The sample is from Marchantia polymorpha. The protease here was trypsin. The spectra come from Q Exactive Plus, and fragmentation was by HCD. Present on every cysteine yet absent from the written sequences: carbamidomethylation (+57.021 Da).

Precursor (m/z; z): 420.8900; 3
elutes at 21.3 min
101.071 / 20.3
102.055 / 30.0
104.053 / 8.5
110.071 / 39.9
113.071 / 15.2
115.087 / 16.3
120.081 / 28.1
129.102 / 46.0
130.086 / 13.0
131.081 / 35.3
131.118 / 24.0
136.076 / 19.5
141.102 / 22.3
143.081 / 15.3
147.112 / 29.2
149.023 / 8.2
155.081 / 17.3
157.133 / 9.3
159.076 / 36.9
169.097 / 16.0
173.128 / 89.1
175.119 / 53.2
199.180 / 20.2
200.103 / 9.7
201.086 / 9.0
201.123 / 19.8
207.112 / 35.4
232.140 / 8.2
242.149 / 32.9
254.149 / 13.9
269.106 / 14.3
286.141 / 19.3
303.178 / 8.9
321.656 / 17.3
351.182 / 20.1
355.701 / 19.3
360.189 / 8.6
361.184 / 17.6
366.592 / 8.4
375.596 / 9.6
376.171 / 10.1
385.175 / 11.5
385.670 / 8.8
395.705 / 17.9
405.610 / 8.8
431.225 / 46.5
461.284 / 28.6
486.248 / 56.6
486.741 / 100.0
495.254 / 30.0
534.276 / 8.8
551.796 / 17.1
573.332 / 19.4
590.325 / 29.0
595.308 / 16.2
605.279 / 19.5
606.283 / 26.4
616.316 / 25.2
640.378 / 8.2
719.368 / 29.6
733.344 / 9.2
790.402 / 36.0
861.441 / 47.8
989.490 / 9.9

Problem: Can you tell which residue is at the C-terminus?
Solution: K = lysine.

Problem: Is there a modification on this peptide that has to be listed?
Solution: No, none to report.

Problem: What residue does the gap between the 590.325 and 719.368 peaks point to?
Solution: With a residue mass of 129.043, glutamate (E) matches the gap of 129.043.

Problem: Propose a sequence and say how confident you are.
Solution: ASLQAAEETGRK, 99%

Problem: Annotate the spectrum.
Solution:
101.071 → imm(Q)
102.055 → imm(E)
115.087 → internal AA-CO
129.102 → y1-H2O
130.086 → y1-NH3
131.081 → a2
143.081 → internal AA
147.112 → y1
159.076 → b2
173.128 → internal SL-CO
200.103 → internal QA
201.086 → internal AE
201.123 → internal SL
242.149 → internal LQ
254.149 → b3-H2O
351.182 → y6-H2O^2
360.189 → y6^2
395.705 → y7^2
431.225 → y8^2
461.284 → y4
486.248 → y9-H2O^2
486.741 → y9-NH3^2
495.254 → y9^2
551.796 → y10^2
590.325 → y5
595.308 → y11^2
719.368 → y6
790.402 → y7
861.441 → y8

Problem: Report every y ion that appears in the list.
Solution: y1, y4, y5, y6, y7, y8, y9, y10 and y11.

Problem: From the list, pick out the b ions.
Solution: b2.

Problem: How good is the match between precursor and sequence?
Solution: We calculate m/z 420.8896, so the error is +0.9 ppm.